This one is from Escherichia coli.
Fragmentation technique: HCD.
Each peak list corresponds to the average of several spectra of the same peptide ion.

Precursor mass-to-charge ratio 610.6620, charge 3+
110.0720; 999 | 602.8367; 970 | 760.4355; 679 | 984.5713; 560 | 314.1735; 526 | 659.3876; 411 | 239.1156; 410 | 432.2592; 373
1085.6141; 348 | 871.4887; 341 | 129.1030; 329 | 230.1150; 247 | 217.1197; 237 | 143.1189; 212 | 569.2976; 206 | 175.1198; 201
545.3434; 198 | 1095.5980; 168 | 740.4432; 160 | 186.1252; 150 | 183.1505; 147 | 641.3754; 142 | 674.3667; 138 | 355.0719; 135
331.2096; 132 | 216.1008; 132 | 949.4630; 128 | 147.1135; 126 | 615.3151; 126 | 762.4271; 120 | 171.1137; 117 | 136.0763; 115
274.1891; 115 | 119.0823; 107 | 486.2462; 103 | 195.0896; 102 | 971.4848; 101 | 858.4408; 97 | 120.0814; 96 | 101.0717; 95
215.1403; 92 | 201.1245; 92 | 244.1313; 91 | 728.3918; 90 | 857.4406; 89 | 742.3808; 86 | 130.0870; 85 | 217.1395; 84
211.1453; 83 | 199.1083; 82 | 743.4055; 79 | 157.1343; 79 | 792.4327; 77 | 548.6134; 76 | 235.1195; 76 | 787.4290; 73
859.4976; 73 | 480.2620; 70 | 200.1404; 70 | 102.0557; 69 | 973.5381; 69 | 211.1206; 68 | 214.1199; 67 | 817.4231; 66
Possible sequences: {"TQQKEIENVTNITGVR": "99%"}
Mods: none
Calculated monoisotopic mass: 1828.9643 Da
Explained intensity: 29%
Backbone bonds with an ion: 12 of 15
Fragment annotation: y1 = 175.1198, y2 = 274.1891, y3 = 331.2096, y4 = 432.2592, y5 = 545.3434, y6 = 659.3876, y7 = 760.4355, y8 = 859.4976, b2 = 230.1150, b5 = 615.3151, b6 = 728.3918, b7 = 857.4406, b8 = 971.4848, b8++ = 486.2462, y6-H2O = 641.3754, y7-NH3 = 743.4055, y14-NH3++ = 792.4327, immonium Q = 101.0717, immonium E = 102.0557, b7 isotope = 858.4408